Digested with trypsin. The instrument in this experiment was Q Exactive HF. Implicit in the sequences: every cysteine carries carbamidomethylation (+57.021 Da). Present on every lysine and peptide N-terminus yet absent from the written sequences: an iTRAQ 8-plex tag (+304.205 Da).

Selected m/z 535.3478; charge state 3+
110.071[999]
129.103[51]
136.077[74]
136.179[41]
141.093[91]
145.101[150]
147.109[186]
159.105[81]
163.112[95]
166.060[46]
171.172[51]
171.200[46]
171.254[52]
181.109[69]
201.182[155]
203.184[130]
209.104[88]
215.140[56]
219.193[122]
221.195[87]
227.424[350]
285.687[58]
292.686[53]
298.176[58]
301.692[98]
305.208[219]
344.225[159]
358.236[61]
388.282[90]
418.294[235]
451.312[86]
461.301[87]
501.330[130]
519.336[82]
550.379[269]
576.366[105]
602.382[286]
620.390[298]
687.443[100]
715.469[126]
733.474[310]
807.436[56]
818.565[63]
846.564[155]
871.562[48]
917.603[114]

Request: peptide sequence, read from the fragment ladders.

The precursor sits at m/z 535.3478 with charge 3+, so the neutral mass is 1603.022 Da.

y ladder, starting at 19.018 for water plus a proton, read from the C-terminus:
y2 550.379: +531.361 = a gap, perhaps K(+304.21) + V
y3 687.443: +137.064 = H
y5 871.562: +184.119 = a gap, perhaps A + L/I
Whole peptide (MH+) minus the last y ion: 732.47 = residues left unassigned

b ions, from the N-terminus, starting at a proton (1.007):
b1 418.294: +417.287 = L/I with the terminal +304.21
b3 620.390: +202.096 = a gap, perhaps A + M, or T + T
b4 733.474: +113.084 = L/I
b5 846.564: +113.090 = L/I

The complement of y 687.443 lies 71.03 from b 846.564: A

Result: L<gap 202.096>LLAH<gap 531.361>, incomplete where a mass is shown. Mass does not tell L from I, so L stands for either.

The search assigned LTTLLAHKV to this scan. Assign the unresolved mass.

TT weighs 202.095, for the gap of 202.096.
K(+304.21)V weighs 531.369, for the gap of 531.361.
Total: 1603.028 Da calculated, 1603.022 Da from the precursor.

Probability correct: 99%
Interpreted peaks:
550.379	y2
687.443	y3
344.225	y3^2
871.562	y5
418.294	b1
620.390	b3
733.474	b4
846.564	b5
501.330	b2-18
602.382	b3-18
715.469	b4-18
818.565	a5
181.109	AH-28 internal
209.104	AH internal
215.140	TL internal
110.071	imm. H